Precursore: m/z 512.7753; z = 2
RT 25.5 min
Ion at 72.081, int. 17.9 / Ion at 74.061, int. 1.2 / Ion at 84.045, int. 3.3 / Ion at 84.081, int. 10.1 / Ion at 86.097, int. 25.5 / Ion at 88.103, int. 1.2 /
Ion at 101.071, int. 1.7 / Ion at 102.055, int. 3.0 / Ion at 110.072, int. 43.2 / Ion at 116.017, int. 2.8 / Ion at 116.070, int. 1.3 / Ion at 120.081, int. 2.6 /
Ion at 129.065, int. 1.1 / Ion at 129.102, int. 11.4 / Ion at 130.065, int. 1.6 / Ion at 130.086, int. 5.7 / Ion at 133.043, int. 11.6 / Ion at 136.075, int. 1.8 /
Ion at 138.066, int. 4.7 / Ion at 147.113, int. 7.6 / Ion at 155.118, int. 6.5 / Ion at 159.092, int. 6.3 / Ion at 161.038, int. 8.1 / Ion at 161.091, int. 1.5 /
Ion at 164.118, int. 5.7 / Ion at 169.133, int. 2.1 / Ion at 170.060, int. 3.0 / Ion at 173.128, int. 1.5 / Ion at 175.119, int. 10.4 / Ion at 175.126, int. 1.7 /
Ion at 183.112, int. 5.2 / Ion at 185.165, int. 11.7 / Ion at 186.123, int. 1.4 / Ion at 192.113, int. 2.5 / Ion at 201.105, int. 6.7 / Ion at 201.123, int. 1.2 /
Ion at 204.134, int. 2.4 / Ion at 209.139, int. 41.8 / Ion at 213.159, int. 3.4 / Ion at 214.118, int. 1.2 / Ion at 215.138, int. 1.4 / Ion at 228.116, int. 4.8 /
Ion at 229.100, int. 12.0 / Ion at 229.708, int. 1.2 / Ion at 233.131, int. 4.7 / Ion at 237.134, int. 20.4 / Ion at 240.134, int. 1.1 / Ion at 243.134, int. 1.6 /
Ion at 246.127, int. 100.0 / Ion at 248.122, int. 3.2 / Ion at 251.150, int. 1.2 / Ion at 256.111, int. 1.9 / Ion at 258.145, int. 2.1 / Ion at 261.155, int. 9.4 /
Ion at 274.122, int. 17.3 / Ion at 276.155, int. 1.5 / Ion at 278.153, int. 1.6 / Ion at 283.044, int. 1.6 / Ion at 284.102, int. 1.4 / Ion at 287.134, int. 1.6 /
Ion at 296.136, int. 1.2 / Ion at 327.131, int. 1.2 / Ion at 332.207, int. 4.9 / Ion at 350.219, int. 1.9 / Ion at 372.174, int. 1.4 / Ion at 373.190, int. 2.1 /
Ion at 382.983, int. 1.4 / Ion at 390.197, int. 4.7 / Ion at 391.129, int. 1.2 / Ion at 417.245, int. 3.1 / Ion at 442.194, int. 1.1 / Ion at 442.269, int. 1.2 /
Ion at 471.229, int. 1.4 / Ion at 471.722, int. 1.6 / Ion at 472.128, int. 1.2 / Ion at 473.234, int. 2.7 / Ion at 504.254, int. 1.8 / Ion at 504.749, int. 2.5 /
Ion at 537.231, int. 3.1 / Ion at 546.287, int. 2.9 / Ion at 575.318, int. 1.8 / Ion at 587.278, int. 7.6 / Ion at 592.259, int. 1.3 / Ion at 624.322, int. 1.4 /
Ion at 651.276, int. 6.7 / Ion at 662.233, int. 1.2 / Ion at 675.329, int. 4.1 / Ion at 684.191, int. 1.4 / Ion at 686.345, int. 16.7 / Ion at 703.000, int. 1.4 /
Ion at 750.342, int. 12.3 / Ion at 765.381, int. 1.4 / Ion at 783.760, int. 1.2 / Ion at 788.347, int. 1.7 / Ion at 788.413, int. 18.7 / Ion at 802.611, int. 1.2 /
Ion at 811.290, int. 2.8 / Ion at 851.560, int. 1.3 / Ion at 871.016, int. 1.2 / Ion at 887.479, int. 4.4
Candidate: HVIEEIER (confidence 99%)
Mods: none | Calculated monoisotopic mass: 1023.5349 Da | Backbone bonds with an ion: 6 of 7 | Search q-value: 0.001 | From protein: Galactokinase (galk1, A0A671VEI1) | Residues: 280-287 | Precursor neutral mass: 1023.536 Da | Order taken from the database: I6-E7
What each peak is:
mz,ion
72.081,immonium V
84.045,immonium E-H2O
86.097,immonium L/I
102.055,immonium E
110.072,immonium H
175.119,y(1)
209.139,a(2)
237.134,b(2)
240.134,b(4) 2+
287.134,y(2)-NH3
332.207,b(3)-H2O
350.219,b(3)
372.174,internal IEE
417.245,y(3)
546.287,y(4)
675.329,y(5)
788.413,y(6)
887.479,y(7)
Apparently also in the isolation window: C(cam)IVNM(ox)EGGK, charge 2, m/z 512.23; its peaks: y(1) 147.113, y(2) 204.134, y(3) 261.155, b(2) 274.122, b(3) 373.190, y(4) 390.197, y(5) 537.231, y(6) 651.276, y(7) 750.342

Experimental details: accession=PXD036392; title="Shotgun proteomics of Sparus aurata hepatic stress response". Origin (species): Sparus aurata. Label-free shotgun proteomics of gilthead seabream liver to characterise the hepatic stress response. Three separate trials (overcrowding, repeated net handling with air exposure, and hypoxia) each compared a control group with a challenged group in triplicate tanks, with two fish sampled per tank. Sample details: material: liver; trial: net handling; time: 45 days. Proteins were proteolysed with trypsin. Instrument = Q Exactive.